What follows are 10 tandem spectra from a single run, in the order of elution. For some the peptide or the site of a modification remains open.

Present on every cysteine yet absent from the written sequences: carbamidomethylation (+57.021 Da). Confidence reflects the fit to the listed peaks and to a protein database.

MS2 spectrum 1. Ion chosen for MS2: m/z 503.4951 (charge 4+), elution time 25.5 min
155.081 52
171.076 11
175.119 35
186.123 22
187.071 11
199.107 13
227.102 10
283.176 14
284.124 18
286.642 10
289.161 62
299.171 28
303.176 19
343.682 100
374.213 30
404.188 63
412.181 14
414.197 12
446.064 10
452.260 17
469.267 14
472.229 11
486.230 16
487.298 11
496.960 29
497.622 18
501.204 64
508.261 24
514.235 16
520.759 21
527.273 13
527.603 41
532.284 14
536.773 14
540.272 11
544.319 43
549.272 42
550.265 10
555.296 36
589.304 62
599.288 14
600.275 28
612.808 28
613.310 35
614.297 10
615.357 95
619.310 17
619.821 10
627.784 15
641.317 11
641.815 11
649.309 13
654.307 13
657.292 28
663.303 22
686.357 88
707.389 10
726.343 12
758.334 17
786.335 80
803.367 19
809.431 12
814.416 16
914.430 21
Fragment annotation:
175.12 → y1
289.16 → y3
404.19 → y4
532.28 → y5
589.30 → y6
686.36 → y7
343.68 → y7++
814.42 → y9
472.23 → y10++
520.76 → y11++
549.27 → y12++
613.31 → y13++
501.20 → b5
600.28 → b6
657.29 → b7
786.34 → b8
914.43 → b9
486.23 → b10++
627.78 → b13++
663.30 → b14++
286.64 → y6-NH3++
654.31 → b14-H2O++
155.08 → internal-GP
186.12 → internal-KG
187.07 → internal-GE
199.11 → internal-PE-CO
227.10 → internal-PE
283.18 → internal-KGP
284.12 → internal-GPE
Candidate: GDRGDVGEKGPEGAPGKDGGR
Chance of being right: 99%

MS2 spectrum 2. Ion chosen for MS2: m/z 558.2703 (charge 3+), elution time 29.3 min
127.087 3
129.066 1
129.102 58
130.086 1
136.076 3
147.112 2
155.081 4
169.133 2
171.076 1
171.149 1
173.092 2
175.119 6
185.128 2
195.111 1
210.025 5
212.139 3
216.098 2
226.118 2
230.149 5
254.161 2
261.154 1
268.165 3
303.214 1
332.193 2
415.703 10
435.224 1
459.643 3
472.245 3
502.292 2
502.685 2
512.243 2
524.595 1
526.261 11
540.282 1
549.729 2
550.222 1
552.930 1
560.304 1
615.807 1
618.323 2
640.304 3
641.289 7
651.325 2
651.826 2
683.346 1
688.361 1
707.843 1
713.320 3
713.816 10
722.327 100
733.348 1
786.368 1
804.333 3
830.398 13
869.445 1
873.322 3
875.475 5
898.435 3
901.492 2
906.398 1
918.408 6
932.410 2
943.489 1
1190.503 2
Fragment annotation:
175.12 → y1
526.26 → y4
641.29 → y5
932.41 → y7
1190.50 → y9
722.33 → y11++
786.37 → y12++
230.15 → b2
869.45 → b7
435.22 → b7++
713.32 → y11-H2O++
713.82 → y11-NH3++
212.14 → b2-H2O
254.16 → internal-PR
512.24 → internal-PREE
640.30 → internal-PREEQ
136.08 → Y immonium
Candidate: TKPREEQYN[Deamidated]STYR
Chance of being right: 99%

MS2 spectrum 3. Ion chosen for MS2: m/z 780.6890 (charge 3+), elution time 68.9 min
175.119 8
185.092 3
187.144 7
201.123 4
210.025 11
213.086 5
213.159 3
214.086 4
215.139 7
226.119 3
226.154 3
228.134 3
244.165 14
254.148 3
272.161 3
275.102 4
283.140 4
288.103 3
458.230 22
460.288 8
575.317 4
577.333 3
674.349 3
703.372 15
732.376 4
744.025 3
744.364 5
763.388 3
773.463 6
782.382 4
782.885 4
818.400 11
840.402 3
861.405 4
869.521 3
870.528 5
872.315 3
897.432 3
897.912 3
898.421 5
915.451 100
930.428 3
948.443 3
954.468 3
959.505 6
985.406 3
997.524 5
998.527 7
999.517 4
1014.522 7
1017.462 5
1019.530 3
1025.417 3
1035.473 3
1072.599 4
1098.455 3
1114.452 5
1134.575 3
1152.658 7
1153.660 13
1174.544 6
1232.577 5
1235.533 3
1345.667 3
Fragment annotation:
175.12 → y1
460.29 → y4
575.32 → y5
703.37 → y6
818.40 → y7
915.45 → y8
458.23 → y8++
1014.52 → y9
1174.54 → y10
272.16 → b3
861.41 → b8
948.44 → b9
1035.47 → b10
897.43 → y8-H2O
898.42 → y8-NH3
254.15 → b3-H2O
930.43 → b9-H2O
1017.46 → b10-H2O
244.17 → a3
185.09 → internal-PD-CO
187.14 → internal-LT-CO
213.09 → internal-PD
215.14 → internal-LT
Candidate: GLTFQQN[Deamidated]ASSMCVPDQDTAIR
Chance of being right: 35%
Runners-up: GLTFQQ[Deamidated]NASSMCVPDQDTAIR (confidence 35%); GLTFQ[Deamidated]QNASSMCVPDQDTAIR (confidence 30%)

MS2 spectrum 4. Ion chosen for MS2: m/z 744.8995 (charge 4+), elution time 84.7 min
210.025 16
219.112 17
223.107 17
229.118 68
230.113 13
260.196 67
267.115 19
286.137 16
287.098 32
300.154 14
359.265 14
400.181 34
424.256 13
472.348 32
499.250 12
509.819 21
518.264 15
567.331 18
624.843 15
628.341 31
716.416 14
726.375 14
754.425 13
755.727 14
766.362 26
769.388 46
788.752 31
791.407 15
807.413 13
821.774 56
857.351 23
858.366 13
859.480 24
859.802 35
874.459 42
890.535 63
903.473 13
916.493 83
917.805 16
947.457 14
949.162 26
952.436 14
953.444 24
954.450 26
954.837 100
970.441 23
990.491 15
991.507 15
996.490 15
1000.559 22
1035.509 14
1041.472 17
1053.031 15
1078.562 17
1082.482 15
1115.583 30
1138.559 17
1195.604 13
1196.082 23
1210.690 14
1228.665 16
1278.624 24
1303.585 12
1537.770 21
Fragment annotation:
260.20 → y2
359.27 → y3
472.35 → y4
890.54 → y8
509.82 → y9++
567.33 → y10++
624.84 → y11++
1537.77 → y14
769.39 → y14++
874.46 → y16++
755.73 → y20+++
788.75 → y21+++
821.77 → y22+++
916.49 → y25+++
954.84 → y26+++
229.12 → b2
286.14 → b3
400.18 → b4
1228.67 → b11
287.10 → internal-DGN
Candidate: IDGNLVVRPYTPISSDDDKGFVDLVIK with an M+1 precursor
Chance of being right: 90%

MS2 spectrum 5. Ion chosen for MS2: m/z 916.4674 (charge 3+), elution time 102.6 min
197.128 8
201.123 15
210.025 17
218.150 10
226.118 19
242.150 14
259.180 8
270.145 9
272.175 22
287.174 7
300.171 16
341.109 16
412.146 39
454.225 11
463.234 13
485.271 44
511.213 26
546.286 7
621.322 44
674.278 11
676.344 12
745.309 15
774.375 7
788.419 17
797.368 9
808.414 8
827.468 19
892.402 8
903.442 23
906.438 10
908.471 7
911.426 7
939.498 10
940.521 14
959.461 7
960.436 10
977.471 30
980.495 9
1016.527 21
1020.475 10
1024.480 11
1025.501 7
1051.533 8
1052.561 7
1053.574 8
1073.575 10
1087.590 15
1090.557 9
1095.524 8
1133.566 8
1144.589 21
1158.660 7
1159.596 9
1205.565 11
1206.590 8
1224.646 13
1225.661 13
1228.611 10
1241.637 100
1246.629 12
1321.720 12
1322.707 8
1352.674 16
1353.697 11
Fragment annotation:
218.15 → y2
788.42 → y7
903.44 → y8
1016.53 → y9
1144.59 → y11
1241.64 → y12
621.32 → y12++
300.17 → b2
463.23 → b3
906.44 → b7
977.47 → b8
1090.56 → b9
201.12 → y2-NH3
1352.67 → y13-NH3
676.34 → y13-H2O++
774.38 → b6-H2O
959.46 → b8-H2O
272.18 → a2
226.12 → internal-QP
242.15 → internal-LQ
Candidate: WLYLSENALSSLQPGALDDVENLAK with an M+1 precursor
Chance of being right: 85%

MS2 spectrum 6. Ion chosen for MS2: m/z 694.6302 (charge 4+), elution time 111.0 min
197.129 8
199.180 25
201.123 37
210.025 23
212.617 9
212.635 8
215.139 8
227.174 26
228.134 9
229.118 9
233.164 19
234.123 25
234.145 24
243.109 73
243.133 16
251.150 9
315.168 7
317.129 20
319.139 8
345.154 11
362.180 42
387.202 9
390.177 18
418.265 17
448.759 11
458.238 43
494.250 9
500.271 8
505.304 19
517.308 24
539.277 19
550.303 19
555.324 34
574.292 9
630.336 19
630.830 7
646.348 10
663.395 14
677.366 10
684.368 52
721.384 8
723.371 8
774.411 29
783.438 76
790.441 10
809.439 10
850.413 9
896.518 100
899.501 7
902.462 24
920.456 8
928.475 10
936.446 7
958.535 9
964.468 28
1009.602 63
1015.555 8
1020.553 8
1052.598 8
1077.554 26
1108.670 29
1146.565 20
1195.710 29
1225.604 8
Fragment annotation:
234.15 → y2
418.27 → y4
555.32 → y5
684.37 → y6
783.44 → y7
896.52 → y8
448.76 → y8++
1009.60 → y9
505.30 → y9++
1108.67 → y10
1195.71 → y11
958.54 → y18++
243.11 → b3
390.18 → b4
201.12 → y4-NH3++
362.18 → a4
199.18 → internal-LL-CO
227.17 → internal-LL
228.13 → internal-NL
229.12 → internal-ID
251.15 → internal-LH
315.17 → internal-NLS
319.14 → internal-GNF
494.25 → internal-GWLH
Candidate: AGNFIGWLHIDGANLSVLLVEHALSK with an M+1 precursor
Chance of being right: 90%

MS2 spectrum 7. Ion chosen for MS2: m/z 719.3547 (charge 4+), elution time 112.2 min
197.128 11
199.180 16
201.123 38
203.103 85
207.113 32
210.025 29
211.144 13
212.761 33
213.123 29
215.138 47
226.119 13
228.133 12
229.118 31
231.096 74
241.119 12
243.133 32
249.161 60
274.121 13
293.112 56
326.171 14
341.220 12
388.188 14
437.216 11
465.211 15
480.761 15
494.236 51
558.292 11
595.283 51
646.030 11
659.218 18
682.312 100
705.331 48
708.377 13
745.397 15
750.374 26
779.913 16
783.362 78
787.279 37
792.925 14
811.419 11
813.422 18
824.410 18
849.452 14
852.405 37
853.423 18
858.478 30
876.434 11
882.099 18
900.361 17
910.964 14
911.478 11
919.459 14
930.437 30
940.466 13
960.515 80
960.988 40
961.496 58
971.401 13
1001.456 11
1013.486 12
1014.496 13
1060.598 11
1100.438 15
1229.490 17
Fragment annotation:
437.22 → y3
494.24 → y4
595.28 → y5
682.31 → y6
783.36 → y7
930.44 → y8
1001.46 → y9
882.10 → y23+++
231.10 → b2
708.38 → b12++
326.17 → b3-H2O
203.10 → a2
Candidate: TEIEEELKSLDKEISEAFTSTGFDR
Chance of being right: 90%

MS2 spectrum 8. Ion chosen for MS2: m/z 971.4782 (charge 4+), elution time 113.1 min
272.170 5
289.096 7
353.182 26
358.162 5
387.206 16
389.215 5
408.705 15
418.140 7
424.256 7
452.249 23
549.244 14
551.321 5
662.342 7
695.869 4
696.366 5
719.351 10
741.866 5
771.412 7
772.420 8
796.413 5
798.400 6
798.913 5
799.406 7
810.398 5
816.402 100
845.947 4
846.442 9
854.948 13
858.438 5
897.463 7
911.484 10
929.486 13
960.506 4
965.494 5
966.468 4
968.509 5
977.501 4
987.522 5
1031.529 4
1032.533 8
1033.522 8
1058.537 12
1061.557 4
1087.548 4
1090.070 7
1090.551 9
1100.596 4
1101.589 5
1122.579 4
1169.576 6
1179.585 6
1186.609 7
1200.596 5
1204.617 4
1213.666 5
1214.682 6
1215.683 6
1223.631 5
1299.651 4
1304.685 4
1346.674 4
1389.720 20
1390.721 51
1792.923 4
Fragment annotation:
389.22 → y4
549.24 → y5
662.34 → y6
719.35 → y7
816.40 → y8
408.71 → y8++
929.49 → y9
1058.54 → y10
1186.61 → y11
1033.52 → y27+++
387.21 → b3
1087.55 → b10
854.95 → b16++
911.48 → b17++
1032.53 → b19++
1090.07 → b20++
1169.58 → y11-NH3
796.41 → b15-H2O++
845.95 → b16-H2O++
846.44 → b16-NH3++
289.10 → internal-CQ
358.16 → internal-LED
418.14 → internal-ECQ
Candidate: ILCPGGEGFRPNPITVILEDIDECQELPGLCQGGK with an M+1 precursor
Chance of being right: 90%

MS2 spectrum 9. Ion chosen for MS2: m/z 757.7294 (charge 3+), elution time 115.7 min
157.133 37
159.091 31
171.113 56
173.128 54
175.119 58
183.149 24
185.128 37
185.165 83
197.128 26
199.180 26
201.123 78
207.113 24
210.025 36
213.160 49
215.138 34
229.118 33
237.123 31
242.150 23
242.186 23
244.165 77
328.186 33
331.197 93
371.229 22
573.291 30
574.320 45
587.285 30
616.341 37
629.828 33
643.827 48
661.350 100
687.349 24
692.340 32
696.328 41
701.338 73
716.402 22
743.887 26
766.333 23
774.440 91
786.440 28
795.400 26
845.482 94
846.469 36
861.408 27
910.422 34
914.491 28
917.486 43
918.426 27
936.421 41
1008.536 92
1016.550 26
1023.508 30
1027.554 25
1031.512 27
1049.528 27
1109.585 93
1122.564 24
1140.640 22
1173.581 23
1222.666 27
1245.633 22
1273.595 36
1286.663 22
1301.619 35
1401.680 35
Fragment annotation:
244.17 → y2
331.20 → y3
574.32 → y6
661.35 → y7
774.44 → y8
1008.54 → y10
1109.59 → y11
1222.67 → y12
171.11 → b2
936.42 → b9
918.43 → b9-H2O
1031.51 → b10-H2O
1245.63 → b12-H2O
Candidate: GISDN[Deamidated]YTLALITYALSSVGSPK
Chance of being right: 99%

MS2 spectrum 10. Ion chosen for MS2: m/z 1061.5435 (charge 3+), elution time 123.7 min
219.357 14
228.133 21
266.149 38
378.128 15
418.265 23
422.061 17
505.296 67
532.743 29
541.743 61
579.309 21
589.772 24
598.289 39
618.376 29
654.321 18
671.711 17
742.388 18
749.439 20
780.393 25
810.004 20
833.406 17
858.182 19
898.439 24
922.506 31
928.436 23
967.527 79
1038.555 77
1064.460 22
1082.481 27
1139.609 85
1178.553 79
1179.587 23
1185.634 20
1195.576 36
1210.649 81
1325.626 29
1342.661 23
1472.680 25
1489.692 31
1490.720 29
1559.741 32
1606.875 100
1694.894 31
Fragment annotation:
418.27 → y4
505.30 → y5
618.38 → y6
967.53 → y9
1038.56 → y10
1139.61 → y11
1210.65 → y12
1606.88 → y16
1082.48 → b10
541.74 → b10++
1195.58 → b11
598.29 → b11++
1342.66 → b12
1489.69 → b13
1064.46 → b10-H2O
532.74 → b10-H2O++
1178.55 → b11-NH3
589.77 → b11-NH3++
1325.63 → b12-NH3
1472.68 → b13-NH3
1559.74 → b14-NH3
228.13 → internal-NI
Candidate: QLAHQSN[Deamidated]STNIFFSPVSIATAFAMLSLGTK
Chance of being right: 30%
Runners-up: QLAHQ[Deamidated]SNSTNIFFSPVSIATAFAMLSLGTK (confidence 25%); QLAHQSNSTN[Deamidated]IFFSPVSIATAFAMLSLGTK (confidence 25%)

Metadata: Derived from Homo sapiens. Experimental condition: material: lung tissue; clinical group: lung adenocarcinoma tumor; method: nanoLC-MS/MS, Q Exactive Plus, data-dependent, label-free. Proteins were cut into peptides with trypsin. The peptide ions were fragmented by HCD.